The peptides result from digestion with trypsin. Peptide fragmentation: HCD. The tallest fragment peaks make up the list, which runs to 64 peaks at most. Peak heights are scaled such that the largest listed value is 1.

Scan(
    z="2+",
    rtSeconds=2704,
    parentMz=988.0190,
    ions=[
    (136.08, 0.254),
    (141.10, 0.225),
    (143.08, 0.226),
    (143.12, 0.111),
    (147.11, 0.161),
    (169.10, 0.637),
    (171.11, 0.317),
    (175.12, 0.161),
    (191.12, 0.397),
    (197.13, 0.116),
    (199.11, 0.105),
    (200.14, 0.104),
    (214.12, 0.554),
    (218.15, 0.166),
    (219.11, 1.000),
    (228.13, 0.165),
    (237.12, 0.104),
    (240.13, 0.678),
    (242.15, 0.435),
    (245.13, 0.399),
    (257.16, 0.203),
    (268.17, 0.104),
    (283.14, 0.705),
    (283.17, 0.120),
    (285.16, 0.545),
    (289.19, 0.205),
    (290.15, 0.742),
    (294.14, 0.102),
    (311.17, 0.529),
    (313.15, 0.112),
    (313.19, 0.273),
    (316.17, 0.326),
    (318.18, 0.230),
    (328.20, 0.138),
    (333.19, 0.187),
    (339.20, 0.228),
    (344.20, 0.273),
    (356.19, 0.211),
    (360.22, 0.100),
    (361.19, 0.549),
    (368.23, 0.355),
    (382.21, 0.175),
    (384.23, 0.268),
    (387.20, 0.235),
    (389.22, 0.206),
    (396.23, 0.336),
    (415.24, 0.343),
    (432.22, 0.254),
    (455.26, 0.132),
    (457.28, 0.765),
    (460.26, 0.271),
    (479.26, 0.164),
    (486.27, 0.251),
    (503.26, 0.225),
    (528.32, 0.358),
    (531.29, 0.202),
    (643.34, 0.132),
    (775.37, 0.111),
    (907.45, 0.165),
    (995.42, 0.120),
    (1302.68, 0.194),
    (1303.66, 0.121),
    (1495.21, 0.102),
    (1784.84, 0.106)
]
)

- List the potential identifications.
    FAVAAAAAPANITYDAPAAAK, secure

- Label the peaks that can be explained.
  136.08  imm Y
147.11  y1
191.12  a2
200.14  y2-H2O
214.12  AAA internal
218.15  y2
219.11  b2
240.13  AAP internal
242.15  AVA internal
283.14  PAN internal
285.16  AAAA internal
289.19  y3
311.17  AAAP internal
313.19  AVAA internal
318.18  b3
360.22  y4
389.22  b4
396.23  PANI internal
457.28  y5
460.26  b5
528.32  y6
531.29  b6
643.34  y7
907.45  y9
1302.68  y13

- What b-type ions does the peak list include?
  b2, b3, b4, b5 and b6.